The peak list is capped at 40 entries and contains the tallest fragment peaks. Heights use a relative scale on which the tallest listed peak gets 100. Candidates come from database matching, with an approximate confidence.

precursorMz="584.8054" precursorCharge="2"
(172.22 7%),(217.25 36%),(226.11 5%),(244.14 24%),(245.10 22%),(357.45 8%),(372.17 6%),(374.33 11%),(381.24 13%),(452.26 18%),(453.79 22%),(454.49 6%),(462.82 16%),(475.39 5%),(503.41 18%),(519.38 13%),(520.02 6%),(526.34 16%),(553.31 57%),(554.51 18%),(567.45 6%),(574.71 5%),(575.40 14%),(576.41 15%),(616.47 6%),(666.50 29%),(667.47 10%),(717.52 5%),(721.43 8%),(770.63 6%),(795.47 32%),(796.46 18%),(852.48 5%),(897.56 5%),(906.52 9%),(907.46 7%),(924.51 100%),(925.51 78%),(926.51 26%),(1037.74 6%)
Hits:
1. MIEELTAHPK	near certain
Elemental formula: C51H85N13O16S
Precursor mass error: +0.4 ppm
Explained intensity: 64%
From protein: TatD DNase family protein (HNR31_003511, A0A7V9Z9S8)
Position in protein: 77-86
Residues the ladder does not order: P9-K10
Peak annotations: 924.51 -> y8, 553.31 -> y5, 217.25 -> a2, 795.47 -> y7, 666.50 -> y6, 244.14 -> y2, 453.79 -> y8-H2O++, 554.51 -> y5 iso1, 452.26 -> y4, 796.46 -> y7 iso1, 462.82 -> y8++, 519.38 -> y9++, 381.24 -> y3, 374.33 -> b3, 667.47 -> y6 iso1, 906.52 -> y8-H2O, 1037.74 -> y9, 616.47 -> b5, 897.56 -> a8, 226.11 -> y2-H2O, 475.39 -> a4, 717.52 -> b6

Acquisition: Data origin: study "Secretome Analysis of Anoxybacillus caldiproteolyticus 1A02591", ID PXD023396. Origin (species): Thermaerobacillus caldiproteolyticus. The sample: strain: 1A02591; material: culture supernatant (secretome); medium: casein medium (0.3% casein, 0.2% yeast extract, artificial seawater, pH 7.5); time: 12 h growth at 55°C; extract: TCA/acetone precipitated proteins, trypsin digest; genome: JAEILW000000000. The proteins underwent trypsin digestion. These are CID spectra acquired on LTQ Orbitrap Elite. Fragment tolerance: 0.5 m/z.